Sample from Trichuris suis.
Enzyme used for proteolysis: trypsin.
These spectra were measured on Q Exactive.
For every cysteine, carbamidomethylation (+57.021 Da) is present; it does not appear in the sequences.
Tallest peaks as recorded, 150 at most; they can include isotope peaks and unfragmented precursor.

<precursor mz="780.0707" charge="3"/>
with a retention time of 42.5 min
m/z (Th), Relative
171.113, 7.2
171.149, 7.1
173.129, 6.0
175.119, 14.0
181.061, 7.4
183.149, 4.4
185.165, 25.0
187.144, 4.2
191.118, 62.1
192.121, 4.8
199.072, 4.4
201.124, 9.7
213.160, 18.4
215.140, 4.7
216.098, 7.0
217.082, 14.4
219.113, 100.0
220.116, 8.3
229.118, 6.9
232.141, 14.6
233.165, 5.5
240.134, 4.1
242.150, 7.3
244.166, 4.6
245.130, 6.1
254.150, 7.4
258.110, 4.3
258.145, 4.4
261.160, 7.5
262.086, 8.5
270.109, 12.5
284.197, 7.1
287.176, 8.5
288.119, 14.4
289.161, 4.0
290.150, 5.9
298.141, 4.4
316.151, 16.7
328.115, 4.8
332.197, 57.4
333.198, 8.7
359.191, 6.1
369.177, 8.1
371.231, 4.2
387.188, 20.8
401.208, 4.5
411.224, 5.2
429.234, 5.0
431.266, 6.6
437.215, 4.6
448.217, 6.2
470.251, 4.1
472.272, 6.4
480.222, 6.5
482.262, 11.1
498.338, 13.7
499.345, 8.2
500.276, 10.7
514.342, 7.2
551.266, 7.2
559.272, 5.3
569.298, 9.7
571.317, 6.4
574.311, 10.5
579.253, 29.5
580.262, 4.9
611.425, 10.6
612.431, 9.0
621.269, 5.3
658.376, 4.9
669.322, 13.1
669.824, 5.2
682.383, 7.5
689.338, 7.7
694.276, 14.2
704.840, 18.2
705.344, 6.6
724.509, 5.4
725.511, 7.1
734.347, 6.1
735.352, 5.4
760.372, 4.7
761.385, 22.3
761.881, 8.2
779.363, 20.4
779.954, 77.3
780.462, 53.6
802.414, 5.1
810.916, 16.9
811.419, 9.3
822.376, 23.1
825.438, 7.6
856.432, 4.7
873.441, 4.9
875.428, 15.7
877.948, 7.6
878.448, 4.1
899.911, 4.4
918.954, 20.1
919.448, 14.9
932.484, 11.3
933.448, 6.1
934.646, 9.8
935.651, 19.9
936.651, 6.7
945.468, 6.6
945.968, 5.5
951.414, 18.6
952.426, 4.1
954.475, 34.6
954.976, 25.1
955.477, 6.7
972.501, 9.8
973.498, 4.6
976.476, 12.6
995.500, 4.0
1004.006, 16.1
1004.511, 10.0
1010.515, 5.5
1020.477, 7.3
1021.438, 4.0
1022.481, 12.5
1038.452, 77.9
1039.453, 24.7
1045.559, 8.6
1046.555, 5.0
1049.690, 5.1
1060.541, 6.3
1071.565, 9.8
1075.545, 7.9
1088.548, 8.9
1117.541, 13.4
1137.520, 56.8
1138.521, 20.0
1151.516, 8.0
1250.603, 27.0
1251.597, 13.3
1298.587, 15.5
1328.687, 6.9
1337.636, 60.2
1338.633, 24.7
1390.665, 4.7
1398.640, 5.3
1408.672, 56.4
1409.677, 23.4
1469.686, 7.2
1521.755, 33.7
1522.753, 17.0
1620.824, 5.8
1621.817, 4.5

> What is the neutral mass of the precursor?
2337.190 Da, i.e. (m/z − 1.00728) × 3.

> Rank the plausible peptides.
1) AFLVASEVLASLVSEKDMSEGR 0.99

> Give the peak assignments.
175.119 is y1 | 232.141 is y2 | 448.217 is y4 | 579.253 is y5 | 694.276 is y6 | 822.376 is y7 | 951.414 is y8 | 1038.452 is y9 | 1137.520 is y10 | 1250.603 is y11 | 1337.636 is y12 | 669.322 is y12^2 | 1408.672 is y13 | 704.840 is y13^2 | 1521.755 is y14 | 761.385 is y14^2 | 1620.824 is y15 | 810.916 is y15^2 | 918.954 is y17^2 | 954.475 is y18^2 | 1004.006 is y19^2 | 1060.541 is y20^2 | 219.113 is b2 | 332.197 is b3 | 431.266 is b4 | 216.098 is y4-17^2 | 1390.665 is y13-18 | 945.468 is y18-18^2 | 995.500 is y19-17^2 | 191.118 is a2 | 171.113 is internal-VA | 173.129 is internal-SL-28 | 185.165 is internal-LV-28 | 199.072 is internal-SE-18 | 201.124 is internal-SL | 213.160 is internal-LV | 217.082 is internal-SE | 229.118 is internal-EV | 233.165 is internal-FL-28 | 240.134 is internal-EK-18 | 258.145 is internal-EK | 261.160 is internal-FL | 270.109 is internal-ASE-18 | 284.197 is internal-LVA | 288.119 is internal-ASE | 298.141 is internal-SEV-18 | 316.151 is internal-SEV | 371.231 is internal-LVAS | 387.188 is internal-VASE | 429.234 is internal-SEVL | 192.121 is a2 13C | 220.116 is b2 13C | 333.198 is b3 13C | 669.824 is y12^2 13C | 705.344 is y13^2 13C | 761.881 is y14^2 13C | 811.419 is y15^2 13C | 919.448 is y17^2 13C | 945.968 is y18-18^2 13C | 954.976 is y18^2 13C | 955.477 is y18^2 13C2 | 1004.511 is y19^2 13C | 1039.453 is y9 13C | 1138.521 is y10 13C | 1251.597 is y11 13C | 1338.633 is y12 13C | 1409.677 is y13 13C | 1522.753 is y14 13C | 1621.817 is y15 13C
Probably co-isolated: NM[Oxidation]FEFWDWVGGR, 2+, precursor 780.34. Ions: 262.086 is b2 | 289.161 is y3 | 574.311 is y5 | 689.338 is y6 | 1022.481 is y8 | 1298.587 is y10